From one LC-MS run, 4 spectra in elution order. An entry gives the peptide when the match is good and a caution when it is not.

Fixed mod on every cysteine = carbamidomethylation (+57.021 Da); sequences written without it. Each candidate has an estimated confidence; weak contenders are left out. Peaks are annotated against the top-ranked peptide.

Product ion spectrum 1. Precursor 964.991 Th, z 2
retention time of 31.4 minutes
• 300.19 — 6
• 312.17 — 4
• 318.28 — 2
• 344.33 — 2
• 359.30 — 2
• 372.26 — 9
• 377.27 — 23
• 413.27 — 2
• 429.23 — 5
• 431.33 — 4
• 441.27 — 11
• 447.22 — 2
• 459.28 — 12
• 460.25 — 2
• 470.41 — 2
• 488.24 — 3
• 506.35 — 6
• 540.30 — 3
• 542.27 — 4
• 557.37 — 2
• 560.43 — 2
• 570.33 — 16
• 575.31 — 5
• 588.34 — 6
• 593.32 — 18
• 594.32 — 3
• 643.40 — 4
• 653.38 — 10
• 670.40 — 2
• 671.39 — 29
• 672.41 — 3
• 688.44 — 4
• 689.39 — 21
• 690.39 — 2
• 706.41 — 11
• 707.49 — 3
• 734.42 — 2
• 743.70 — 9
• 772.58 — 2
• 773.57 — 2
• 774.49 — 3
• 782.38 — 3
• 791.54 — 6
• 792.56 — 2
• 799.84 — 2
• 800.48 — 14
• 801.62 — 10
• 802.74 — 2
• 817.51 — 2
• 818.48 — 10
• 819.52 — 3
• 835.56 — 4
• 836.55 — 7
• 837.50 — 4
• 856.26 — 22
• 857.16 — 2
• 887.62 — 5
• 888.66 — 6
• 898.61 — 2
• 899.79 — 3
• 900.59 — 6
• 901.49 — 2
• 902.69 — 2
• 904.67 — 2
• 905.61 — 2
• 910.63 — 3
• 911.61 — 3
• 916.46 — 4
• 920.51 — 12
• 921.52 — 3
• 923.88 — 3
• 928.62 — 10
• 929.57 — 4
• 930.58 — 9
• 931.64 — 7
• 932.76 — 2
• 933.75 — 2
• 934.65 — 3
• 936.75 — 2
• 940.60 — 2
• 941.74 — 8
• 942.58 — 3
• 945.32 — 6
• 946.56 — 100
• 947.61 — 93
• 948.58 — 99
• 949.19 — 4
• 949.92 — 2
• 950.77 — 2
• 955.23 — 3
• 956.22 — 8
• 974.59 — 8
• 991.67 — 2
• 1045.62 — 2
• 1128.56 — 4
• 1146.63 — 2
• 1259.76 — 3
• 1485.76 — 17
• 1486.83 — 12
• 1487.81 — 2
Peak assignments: 653.38 (b6-NH3), 670.40 (b6), 743.70 (y12^2), 856.26 (y14^2), 916.46 (y7), 1146.63 (y9), 1259.76 (y10), 1485.76 (y12), 1486.83 (y12+i)
Peptide matches:
* MSPKPELTEDQKQEIR (probable)

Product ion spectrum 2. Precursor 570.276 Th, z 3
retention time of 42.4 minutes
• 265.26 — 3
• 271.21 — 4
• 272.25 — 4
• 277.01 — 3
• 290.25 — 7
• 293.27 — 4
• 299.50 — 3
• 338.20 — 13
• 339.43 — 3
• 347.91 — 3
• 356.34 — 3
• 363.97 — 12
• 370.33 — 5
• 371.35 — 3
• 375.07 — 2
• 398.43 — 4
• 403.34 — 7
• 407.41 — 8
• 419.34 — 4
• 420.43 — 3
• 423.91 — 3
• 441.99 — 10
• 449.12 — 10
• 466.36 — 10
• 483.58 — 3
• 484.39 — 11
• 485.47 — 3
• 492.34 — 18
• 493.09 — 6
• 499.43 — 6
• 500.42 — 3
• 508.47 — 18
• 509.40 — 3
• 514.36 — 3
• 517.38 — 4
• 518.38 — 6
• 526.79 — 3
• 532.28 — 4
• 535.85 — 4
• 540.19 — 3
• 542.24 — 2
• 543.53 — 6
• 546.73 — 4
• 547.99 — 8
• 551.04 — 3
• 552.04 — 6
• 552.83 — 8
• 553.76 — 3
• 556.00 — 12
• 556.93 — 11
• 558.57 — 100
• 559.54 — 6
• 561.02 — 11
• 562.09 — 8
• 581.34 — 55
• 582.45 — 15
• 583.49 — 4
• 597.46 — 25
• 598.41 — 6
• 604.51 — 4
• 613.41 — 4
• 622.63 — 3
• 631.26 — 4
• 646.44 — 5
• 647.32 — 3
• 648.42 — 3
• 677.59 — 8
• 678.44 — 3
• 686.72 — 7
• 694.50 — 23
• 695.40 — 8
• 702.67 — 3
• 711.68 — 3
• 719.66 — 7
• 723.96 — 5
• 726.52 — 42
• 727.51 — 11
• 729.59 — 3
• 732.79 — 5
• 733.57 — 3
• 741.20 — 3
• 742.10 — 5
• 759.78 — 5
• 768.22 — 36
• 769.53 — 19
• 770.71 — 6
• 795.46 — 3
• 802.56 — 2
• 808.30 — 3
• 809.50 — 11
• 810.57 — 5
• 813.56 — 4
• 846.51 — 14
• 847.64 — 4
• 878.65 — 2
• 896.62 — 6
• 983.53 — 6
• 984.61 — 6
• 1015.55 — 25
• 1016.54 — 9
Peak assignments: none made
Peptide matches: no peptide assigned

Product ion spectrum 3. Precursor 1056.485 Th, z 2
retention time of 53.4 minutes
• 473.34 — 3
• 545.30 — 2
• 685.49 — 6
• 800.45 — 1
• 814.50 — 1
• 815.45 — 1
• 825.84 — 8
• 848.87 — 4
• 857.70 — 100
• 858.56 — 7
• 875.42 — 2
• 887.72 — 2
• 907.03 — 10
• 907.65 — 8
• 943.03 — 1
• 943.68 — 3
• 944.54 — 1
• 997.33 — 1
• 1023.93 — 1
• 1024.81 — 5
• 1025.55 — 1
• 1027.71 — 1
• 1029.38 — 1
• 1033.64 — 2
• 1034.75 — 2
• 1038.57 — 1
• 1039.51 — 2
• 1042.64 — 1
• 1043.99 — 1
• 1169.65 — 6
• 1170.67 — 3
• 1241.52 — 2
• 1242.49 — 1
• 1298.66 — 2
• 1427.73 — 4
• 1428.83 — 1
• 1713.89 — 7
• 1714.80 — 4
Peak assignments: 473.34 (y5), 685.49 (y7), 857.70 (y17^2), 907.03 (y18^2), 1713.89 (y17), 1714.80 (y17+i)
Peptide matches:
* WIVPGGGM(+15.99)EPEEEPDGAAVR (probable)

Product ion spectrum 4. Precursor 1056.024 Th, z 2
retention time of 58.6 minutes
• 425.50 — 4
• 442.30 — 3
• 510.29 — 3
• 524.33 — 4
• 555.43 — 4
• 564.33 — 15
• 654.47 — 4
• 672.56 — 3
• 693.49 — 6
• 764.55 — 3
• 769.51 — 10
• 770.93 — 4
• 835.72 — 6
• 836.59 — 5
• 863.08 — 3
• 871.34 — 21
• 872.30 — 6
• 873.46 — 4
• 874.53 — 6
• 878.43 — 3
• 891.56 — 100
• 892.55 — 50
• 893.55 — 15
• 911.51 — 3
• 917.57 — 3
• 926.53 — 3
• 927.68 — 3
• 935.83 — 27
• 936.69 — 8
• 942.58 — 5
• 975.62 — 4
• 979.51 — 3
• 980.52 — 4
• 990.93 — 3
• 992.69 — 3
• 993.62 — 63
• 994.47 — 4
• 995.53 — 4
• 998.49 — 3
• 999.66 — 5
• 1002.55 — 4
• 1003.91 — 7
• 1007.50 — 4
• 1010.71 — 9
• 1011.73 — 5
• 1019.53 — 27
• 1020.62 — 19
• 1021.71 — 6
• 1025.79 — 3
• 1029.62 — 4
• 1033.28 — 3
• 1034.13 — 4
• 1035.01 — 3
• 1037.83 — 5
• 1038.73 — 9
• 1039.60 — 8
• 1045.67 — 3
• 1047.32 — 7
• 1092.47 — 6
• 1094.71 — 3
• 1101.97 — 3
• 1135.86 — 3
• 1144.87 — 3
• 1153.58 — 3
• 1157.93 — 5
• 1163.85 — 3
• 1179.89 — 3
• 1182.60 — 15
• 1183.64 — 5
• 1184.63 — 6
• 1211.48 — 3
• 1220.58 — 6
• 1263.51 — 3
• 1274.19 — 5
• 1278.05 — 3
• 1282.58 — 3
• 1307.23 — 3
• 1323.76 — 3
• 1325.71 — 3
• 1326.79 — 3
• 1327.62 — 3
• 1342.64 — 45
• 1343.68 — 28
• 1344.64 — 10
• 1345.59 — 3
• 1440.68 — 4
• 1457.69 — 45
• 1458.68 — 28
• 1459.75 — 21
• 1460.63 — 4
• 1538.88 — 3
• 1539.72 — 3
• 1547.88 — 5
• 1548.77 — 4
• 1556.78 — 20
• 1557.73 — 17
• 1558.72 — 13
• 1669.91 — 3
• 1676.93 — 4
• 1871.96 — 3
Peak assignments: 442.30 (b4), 510.29 (y8^2), 555.43 (b5), 564.33 (y4), 654.47 (b6), 693.49 (y5), 769.51 (b7), 871.34 (y14^2), 874.53 (y7-NH3), 891.56 (y7), 892.55 (y7+i), 911.51 (b8-H2O), 935.83 (y15^2), 1002.55 (y8-NH3), 1019.53 (y8), 1020.62 (y8+i), 1092.47 (b9), 1182.60 (y9), 1183.64 (y9+i), 1220.58 (b10), 1325.71 (y10-NH3), 1342.64 (y10), 1343.68 (y10+i), 1440.68 (y11-NH3), 1457.69 (y11), 1458.68 (y11+i), 1547.88 (b13), 1548.77 (b13+i), 1556.78 (y12), 1557.73 (y12+i), 1669.91 (y13), 1676.93 (b14)
Peptide matches:
* LQEALVDCYKPTEEFIR (secure)

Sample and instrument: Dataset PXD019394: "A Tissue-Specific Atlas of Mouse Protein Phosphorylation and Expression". The sample under study is from Mus musculus. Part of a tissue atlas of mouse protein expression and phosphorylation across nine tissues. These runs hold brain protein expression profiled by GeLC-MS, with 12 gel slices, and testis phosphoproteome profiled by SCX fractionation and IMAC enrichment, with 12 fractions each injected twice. Enzyme: trypsin. Fragmentation by CID; spectra measured on LTQ Orbitrap. Low-resolution MS/MS; allow 0.5 m/z on fragment masses.